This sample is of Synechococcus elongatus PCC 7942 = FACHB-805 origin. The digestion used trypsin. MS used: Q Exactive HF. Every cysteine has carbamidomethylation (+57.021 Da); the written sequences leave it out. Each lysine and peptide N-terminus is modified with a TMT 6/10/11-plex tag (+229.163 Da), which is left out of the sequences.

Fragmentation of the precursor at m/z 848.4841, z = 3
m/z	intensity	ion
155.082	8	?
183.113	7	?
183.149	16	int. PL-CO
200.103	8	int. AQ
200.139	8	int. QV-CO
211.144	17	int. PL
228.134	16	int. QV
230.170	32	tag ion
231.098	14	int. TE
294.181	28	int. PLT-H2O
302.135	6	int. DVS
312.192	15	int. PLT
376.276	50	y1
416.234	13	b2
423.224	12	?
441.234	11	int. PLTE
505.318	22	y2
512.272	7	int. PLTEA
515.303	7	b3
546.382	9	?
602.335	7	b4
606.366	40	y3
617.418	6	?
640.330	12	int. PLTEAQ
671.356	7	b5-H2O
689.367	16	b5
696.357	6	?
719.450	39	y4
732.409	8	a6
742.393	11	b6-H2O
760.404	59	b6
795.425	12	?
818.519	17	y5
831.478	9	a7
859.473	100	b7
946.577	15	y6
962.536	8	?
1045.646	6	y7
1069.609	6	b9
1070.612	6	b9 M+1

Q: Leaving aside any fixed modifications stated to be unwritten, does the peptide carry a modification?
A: No, there is none to report.

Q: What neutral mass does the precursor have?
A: 2542.430 Da, which is the difference m/z − 1.00728 multiplied by 3.

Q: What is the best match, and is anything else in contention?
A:
1. ADVSSAVPLTEAQVQVITEK (99%)